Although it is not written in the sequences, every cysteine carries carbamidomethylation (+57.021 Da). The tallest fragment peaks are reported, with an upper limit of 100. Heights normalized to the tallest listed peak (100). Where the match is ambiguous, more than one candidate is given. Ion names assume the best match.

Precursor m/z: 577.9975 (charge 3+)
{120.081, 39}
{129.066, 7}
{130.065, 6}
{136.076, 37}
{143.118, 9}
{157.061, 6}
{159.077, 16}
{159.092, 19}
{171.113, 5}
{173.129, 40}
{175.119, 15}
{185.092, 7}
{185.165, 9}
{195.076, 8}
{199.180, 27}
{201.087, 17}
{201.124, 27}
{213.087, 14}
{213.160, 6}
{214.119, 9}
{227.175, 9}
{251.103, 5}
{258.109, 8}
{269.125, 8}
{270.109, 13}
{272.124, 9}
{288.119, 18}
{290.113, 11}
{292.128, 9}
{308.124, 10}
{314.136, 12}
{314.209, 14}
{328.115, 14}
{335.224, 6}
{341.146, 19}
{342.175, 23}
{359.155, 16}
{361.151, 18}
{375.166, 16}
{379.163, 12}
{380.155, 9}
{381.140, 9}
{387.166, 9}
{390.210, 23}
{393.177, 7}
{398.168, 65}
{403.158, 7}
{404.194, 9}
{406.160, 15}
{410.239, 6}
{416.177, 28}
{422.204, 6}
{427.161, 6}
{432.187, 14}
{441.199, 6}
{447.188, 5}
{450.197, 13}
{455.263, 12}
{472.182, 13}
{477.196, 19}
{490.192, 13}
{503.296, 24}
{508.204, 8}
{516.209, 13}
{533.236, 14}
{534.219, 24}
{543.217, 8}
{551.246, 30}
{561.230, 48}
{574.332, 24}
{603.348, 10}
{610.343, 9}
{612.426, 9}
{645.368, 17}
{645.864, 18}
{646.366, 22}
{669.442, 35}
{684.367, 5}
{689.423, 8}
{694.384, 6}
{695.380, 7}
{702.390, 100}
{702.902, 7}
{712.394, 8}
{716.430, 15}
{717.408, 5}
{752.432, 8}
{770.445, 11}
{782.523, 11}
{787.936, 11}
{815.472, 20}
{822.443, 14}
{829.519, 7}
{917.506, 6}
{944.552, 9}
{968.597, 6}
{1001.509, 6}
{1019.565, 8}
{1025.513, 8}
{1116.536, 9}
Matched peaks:
m/z 175.119: y1
m/z 390.210: y3
m/z 503.296: y4
m/z 574.332: y5
m/z 645.368: y6
m/z 702.390: y7
m/z 815.472: y8
m/z 1019.565: y10
m/z 201.124: b2
m/z 314.209: b3
m/z 770.445: b9
m/z 917.506: b10
m/z 752.432: b9-H2O
m/z 173.129: a2
m/z 120.081: imm F
ID: TVLVTGAAGFIGAALSQR - very high
PTMs: none
Formula: C77H130N22O23
Monoisotopic mass: 1730.9679 Da
Explained intensity: 26%
Cleavages seen: 11 of 17
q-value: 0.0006
Measured neutral mass: 1730.971 Da
Residues whose order the peaks leave open: T1-V2, V4-A8, S16-Q17

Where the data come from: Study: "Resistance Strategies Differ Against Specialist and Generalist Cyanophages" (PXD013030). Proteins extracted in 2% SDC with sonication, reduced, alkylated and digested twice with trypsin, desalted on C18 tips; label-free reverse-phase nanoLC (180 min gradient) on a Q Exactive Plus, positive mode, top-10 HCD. Sample conditions: organism: Synechococcus; treatment: cyanophage infection. The proteins were cleaved with trypsin. Dissociation method: HCD.